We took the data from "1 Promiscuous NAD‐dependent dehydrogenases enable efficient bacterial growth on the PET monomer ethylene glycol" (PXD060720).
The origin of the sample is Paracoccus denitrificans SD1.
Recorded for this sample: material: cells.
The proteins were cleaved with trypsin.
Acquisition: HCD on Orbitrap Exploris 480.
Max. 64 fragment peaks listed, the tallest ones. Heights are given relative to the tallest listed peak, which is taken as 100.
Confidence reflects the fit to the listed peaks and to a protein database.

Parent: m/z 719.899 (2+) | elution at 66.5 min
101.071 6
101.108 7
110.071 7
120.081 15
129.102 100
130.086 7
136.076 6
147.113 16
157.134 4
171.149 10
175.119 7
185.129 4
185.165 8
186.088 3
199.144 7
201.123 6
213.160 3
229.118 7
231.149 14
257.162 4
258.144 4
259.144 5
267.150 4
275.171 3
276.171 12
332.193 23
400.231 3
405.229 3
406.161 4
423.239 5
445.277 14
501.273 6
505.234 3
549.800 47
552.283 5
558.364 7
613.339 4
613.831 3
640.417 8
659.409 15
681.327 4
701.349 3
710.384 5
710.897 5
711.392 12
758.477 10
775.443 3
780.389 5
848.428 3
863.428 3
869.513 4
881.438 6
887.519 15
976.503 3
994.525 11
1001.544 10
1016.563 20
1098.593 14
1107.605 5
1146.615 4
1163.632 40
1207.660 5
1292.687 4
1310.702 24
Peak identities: y1+ = 147.113; y2+ = 275.171; y3+ = 332.193; y4+ = 445.277; y5+ = 558.364; y6+ = 659.409; y7+ = 758.477; y8+ = 887.519; y9+ = 1016.563; y10+ = 1163.632; y11+ = 1310.702; b2+ = 276.171; b3+ = 423.239; b4+ = 552.283; b5+ = 681.327; b6+ = 780.389; b7+ = 881.438; b8+ = 994.525; b9+ = 1107.605; b11+ = 1292.687; y1-H2O+ = 129.102; y1-NH3+ = 130.086; y2-H2O+ = 257.162; y2-NH3+ = 258.144; y8-H2O+ = 869.513; b2-NH3+ = 259.144; b3-H2O+ = 405.229; b7-H2O+ = 863.428; b10-H2O+ = 1146.615; a1+ = 101.108; precursor-H2O++ = 710.897; precursor-NH3++ = 711.392; int. GQ = 186.088; int. VT = 201.123; int. EV = 229.118; int. FEE = 406.161; immonium Q = 101.071; immonium F = 120.081
Call: KFFEEVTLLGQK
Probability correct: 99%
Monoisotopic mass: 1437.7868 Da
Explained intensity: 69%
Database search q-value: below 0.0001
Neutral mass: 1437.783 Da
Residues the ladder does not order: none